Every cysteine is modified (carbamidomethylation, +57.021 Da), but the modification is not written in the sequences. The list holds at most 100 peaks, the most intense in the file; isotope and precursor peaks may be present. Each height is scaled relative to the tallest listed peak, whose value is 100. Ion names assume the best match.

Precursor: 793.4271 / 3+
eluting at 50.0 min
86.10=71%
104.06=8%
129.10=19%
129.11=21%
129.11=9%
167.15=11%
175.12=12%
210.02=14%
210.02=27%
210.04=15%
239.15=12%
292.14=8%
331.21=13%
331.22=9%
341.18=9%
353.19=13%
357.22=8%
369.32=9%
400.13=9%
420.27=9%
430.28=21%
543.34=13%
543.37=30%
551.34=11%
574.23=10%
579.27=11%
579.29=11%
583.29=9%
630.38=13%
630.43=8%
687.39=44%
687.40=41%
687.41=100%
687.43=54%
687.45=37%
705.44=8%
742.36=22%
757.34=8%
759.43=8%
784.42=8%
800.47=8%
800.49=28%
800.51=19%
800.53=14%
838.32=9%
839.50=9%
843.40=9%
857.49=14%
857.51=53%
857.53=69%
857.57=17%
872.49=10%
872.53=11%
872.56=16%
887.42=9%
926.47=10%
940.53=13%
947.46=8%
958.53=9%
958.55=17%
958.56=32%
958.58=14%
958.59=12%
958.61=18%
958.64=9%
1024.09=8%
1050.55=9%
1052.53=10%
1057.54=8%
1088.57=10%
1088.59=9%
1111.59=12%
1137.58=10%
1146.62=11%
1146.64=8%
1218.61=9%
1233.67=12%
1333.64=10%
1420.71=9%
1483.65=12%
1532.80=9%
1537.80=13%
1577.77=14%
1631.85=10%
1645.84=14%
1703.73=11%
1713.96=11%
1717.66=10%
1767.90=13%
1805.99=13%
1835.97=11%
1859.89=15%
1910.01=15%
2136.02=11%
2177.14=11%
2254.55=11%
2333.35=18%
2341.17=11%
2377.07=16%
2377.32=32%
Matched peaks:
- immonium L/I, 86.10
- y1, 175.12
- y3, 331.21
- y9-H2O++, 420.27
- y4, 430.28
- y5, 543.37
- y6, 630.38
- y7, 687.41
- b7, 759.43
- y8, 800.49
- y9-H2O, 839.50
- y9, 857.51
- b8, 872.53
- y10, 958.56
- y12, 1146.62
- y13, 1233.67
- b14, 1420.71
Candidate sequences:
1. FKEGLALIN(+0.98)GTSGMTGLGSLVVGR (confidence 0.95)
Modifications: deamidation on N9 | Chemical formula: C104H176N28O33S | Calculated monoisotopic mass: 2377.2675 Da | Mass error: -3.4 ppm | Share of listed intensity explained: 27% | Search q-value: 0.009 | Organism: Streptomyces globisporus | Precursor neutral mass: 2377.259 Da

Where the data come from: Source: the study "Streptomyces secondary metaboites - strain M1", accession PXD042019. Sample species: Streptomyces globisporus. Sample conditions: strain: M1 (rhizosphere isolate); material: mycelium (intracellular proteins); time: 3 days; extract: tryptic/Lys-C peptides of TCA-precipitated protein. Proteolysis was carried out with trypsin. MS used: TripleTOF 5600.